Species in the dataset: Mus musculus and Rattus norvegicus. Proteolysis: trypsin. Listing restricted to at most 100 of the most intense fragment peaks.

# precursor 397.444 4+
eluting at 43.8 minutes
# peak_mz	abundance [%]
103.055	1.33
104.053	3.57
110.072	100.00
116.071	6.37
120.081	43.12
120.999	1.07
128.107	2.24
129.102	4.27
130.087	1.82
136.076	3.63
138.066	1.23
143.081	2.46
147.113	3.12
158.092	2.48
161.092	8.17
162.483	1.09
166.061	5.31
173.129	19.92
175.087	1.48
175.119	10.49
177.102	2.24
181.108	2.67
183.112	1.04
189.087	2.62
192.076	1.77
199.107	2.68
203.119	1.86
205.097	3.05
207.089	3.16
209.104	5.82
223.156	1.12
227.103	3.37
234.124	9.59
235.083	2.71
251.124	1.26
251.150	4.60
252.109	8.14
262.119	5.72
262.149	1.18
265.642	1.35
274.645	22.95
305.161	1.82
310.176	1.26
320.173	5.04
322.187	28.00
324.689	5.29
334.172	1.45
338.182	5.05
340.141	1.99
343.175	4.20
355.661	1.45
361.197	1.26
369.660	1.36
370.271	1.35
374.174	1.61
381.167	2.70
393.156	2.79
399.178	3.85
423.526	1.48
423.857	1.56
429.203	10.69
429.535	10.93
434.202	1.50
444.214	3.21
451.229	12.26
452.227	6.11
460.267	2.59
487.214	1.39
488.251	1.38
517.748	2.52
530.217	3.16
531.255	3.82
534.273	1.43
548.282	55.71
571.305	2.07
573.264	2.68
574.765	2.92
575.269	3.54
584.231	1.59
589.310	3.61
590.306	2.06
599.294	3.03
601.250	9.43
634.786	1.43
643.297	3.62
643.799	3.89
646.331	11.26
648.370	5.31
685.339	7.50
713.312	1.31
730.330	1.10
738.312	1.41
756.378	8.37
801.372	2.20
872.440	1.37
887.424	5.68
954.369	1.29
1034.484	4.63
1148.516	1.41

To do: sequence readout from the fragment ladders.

Charge 4+ and m/z 397.444 put the neutral mass of the precursor at 1585.747 Da.

From the C-terminus, the y series, with water plus one proton (19.018) as its origin:
y1 175.119: +156.101 = R
y2 322.187: +147.068 = F
y3 451.229: +129.042 = E
y4 548.282: +97.053 = P
y5 685.339: +137.057 = H
y6 756.378: +71.039 = A
y7 887.424: +131.046 = M
y8 1034.484: +147.060 = F
y9 1148.516: +114.032 = N
What is left from the last y ion to MH+: 438.24 = a gap, not read here

Together the steps give <438.24>NFMAHPEFR, with each open stretch written as its mass.

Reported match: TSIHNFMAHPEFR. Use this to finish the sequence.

The gap of 438.24 is TSIH, calculated 438.223.
Peptide mass: 1585.746 Da (calculated).

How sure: very high
Annotation: 175.119 -> y(1)+, 322.187 -> y(2)+, 451.229 -> y(3)+, 548.282 -> y(4)+, 274.645 -> y(4)++, 685.339 -> y(5)+, 343.175 -> y(5)++, 756.378 -> y(6)+, 887.424 -> y(7)+, 444.214 -> y(7)++, 1034.484 -> y(8)+, 517.748 -> y(8)++, 1148.516 -> y(9)+, 574.765 -> y(9)++, 643.297 -> y(10)++, 429.203 -> y(10)+++, 189.087 -> b(2)+, 158.092 -> y(1)-NH3+, 305.161 -> y(2)-NH3+, 434.202 -> y(3)-NH3+, 531.255 -> y(4)-NH3+, 265.642 -> y(4)-H2O++, 334.172 -> y(5)-H2O++, 634.786 -> y(10)-NH3++, 161.092 -> a(2)+, 181.108 -> int(AH-CO), 199.107 -> int(PE-CO), 209.104 -> int(AH), 223.156 -> int(IH-CO), 227.103 -> int(PE), 234.124 -> int(NF-CO), 251.150 -> int(IH), 252.109 -> int(HN), 262.119 -> int(NF), 320.173 -> int(SIH-H2O), 338.182 -> int(SIH), 340.141 -> int(MAH), 374.174 -> int(PEF), 393.156 -> int(NFM), 399.178 -> int(HNF), 452.227 -> int(SIHN), 487.214 -> int(FMAH), 530.217 -> int(HNFM), 104.053 -> imm. M, 110.072 -> imm. H, 120.081 -> imm. F, 429.535 -> y(10)+++ 13C, 575.269 -> y(9)++ 13C, 643.799 -> y(10)++ 13C